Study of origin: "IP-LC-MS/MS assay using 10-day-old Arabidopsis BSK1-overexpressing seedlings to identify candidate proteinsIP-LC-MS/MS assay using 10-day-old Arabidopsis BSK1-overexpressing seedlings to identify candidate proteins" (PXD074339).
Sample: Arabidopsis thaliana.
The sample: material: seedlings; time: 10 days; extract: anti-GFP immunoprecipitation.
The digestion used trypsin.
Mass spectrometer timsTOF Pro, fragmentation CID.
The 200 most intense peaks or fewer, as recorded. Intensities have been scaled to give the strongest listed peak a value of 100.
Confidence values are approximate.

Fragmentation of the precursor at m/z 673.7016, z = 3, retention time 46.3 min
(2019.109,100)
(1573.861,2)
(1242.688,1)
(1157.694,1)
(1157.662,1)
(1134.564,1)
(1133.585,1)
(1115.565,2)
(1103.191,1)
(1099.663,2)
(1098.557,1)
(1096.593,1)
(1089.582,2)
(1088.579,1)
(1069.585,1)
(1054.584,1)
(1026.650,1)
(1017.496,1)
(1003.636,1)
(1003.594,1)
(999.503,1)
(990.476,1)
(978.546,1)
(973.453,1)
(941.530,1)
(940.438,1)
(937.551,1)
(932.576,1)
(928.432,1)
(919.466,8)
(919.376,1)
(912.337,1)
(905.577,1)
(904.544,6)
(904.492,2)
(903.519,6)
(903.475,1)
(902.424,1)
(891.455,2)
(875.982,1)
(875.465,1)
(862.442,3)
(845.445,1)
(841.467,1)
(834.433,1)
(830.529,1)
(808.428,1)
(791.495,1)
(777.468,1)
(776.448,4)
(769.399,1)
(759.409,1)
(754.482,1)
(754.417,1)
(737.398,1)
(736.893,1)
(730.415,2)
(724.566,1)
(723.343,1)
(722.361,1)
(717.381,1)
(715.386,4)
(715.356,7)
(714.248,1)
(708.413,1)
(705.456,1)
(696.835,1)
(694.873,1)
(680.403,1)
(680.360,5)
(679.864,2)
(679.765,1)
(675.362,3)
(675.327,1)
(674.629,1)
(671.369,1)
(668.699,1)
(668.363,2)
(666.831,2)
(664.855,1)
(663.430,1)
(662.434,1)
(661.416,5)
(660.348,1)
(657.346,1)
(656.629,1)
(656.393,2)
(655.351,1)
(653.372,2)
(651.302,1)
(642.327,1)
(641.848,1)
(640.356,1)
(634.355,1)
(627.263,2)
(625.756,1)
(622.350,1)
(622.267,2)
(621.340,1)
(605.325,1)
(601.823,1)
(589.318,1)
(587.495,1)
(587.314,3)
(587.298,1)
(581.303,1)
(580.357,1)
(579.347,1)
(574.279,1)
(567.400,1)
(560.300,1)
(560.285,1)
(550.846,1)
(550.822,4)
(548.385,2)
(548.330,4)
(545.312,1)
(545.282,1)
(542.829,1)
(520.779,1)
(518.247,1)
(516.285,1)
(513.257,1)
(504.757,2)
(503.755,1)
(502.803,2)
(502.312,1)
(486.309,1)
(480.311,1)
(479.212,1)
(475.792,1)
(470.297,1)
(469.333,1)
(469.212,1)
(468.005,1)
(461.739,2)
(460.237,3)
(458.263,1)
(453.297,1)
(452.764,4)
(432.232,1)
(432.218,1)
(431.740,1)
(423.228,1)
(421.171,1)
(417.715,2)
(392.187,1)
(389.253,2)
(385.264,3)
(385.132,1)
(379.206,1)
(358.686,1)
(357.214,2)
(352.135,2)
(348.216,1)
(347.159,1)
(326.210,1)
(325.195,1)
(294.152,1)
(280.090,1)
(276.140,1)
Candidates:
1. [Carbamidomethyl]-RPFEQFGPVKDIYLPR, probability 30%
2. RPFE[Carbamidomethyl]QFGPVKDIYLPR, probability 5%
Precursor neutral mass: 2018.083 Da
Peaks accounted for for the first candidate:
b4(2+): 294.15
y3: 385.26
y7(2+): 452.76
y8(2+): 502.31
y4: 548.33
y9(2+): 550.82
y10(2+): 579.35
b4: 587.30
y5: 661.42
b5: 715.36
y6-17: 759.41
b7-17: 902.42
y15(2+): 903.48
y7: 904.54
y8: 1003.59
b9-17: 1098.56
b9: 1115.57
y10: 1157.66